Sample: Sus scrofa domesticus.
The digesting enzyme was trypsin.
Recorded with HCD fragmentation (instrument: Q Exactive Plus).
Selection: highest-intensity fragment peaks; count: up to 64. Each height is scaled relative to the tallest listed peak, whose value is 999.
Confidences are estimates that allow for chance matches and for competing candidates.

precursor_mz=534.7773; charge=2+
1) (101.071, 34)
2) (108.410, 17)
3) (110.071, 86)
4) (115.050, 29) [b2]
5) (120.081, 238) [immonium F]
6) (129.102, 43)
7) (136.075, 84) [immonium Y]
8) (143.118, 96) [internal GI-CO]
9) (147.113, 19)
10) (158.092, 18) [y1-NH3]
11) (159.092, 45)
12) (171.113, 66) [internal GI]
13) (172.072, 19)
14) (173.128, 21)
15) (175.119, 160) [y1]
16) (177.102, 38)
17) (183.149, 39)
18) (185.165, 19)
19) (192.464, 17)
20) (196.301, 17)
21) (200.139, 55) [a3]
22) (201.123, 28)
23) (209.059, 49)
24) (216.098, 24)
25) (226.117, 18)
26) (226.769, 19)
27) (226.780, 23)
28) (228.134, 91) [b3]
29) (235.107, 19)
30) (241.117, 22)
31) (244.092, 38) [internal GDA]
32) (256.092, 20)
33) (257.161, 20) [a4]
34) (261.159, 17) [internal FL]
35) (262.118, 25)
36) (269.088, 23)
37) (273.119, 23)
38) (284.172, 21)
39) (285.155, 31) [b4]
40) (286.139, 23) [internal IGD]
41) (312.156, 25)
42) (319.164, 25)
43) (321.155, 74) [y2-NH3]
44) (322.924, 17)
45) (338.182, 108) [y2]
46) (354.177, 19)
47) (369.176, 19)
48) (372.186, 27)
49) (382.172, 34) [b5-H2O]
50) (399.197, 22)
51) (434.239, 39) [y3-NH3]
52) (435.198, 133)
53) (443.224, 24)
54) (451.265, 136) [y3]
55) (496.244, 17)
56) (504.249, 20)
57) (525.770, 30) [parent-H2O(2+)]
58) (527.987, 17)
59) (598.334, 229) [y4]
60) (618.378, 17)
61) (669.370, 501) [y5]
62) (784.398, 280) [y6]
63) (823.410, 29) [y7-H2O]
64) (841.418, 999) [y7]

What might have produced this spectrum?
GGIGDAFLYR
Reliability: near certain
Also possible: -

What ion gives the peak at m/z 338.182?
The annotation at m/z 338.182 is y2, which stands for the last 2 residues (YR), charge 1+.

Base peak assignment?
Assignment for m/z 841.418: y7, i.e. the last 7 residues (GDAFLYR), charge 1+.